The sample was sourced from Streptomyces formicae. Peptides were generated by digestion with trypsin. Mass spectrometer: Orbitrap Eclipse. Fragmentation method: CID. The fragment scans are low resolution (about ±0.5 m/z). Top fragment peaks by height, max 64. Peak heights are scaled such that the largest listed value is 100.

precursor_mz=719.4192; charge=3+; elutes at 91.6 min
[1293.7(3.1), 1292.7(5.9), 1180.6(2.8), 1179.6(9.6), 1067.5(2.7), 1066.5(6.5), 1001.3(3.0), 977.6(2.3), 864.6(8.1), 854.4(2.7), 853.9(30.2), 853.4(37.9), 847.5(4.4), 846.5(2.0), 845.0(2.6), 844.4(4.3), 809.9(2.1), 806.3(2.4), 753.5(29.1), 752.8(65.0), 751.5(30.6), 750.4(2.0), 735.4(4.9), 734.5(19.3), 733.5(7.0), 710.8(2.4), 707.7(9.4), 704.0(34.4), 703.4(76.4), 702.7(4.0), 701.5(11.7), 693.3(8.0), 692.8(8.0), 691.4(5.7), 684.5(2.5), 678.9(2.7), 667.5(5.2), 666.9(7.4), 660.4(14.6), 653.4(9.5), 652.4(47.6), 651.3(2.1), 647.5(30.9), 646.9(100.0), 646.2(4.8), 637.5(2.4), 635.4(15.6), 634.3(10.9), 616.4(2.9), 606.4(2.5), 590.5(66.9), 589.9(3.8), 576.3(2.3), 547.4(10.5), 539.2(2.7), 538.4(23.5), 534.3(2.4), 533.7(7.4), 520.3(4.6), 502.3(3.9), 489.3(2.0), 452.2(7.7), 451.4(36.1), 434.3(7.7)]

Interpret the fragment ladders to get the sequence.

The precursor ion at m/z 719.4192 carries charge 3+, so its neutral mass is 2155.236 Da.

y ladder, read from the C-terminal end, beginning with water plus a proton (19.018):
y1 451.4: +432.4 = K(+304.21)
y2 538.4: +87.0 = S
y3 652.4: +114.0 = N
y4 751.5: +99.1 = V
y5 864.6: +113.1 = L/I
y6 977.6: +113.0 = L/I
Difference between MH+ and the last y ion: 1178.6 = a gap that this step does not resolve

Here is the b series, read from the N-terminus and starting from a proton (1.007):
b? 576.3: +575.3 = a gap consistent with D + R, after taking off the terminal +304.21
b? 691.4: +115.1 = D
b? 806.3: +114.9 = D
b? 1066.5: +260.2 = a gap consistent with E + M, or F + L/I, or L/I + M(+15.99), or P + Y
b? 1179.6: +113.1 = L/I
b? 1292.7: +113.1 = L/I

That gives (575.3 Da)DD(260.2 Da)LLLVNSK[TMTpro]; these steps do not settle the rest. Leu and Ile weigh the same, so both are written L.

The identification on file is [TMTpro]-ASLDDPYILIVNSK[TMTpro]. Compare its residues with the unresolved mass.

[TMTpro]-ASL accounts for the 575.3 gap (calc. 575.360).
PY accounts for the 260.2 gap (calc. 260.116).
The whole peptide comes to 2155.239 Da, against 2155.236 measured.

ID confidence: 99%
Fragment matches: {"434.3": "y1-NH3", "451.4": "y1", "452.2": "y1 iso1", "520.3": "y2-H2O", "538.4": "y2", "539.2": "y2 iso1", "576.3": "b3", "590.5": "b8++", "634.3": "y3-H2O", "635.4": "y3-NH3", "646.9": "b9++", "652.4": "y3", "653.4": "y3 iso1", "691.4": "b4", "703.4": "b10++", "734.5": "y4-NH3", "735.4": "y4-NH3 iso1", "751.5": "y4", "752.8": "b11++", "806.3": "b5", "809.9": "b12++", "846.5": "y5-H2O", "853.4": "b13++", "864.6": "y5", "977.6": "y6", "1066.5": "b7", "1067.5": "b7 iso1", "1179.6": "b8", "1180.6": "b8 iso1", "1292.7": "b9", "1293.7": "b9 iso1"}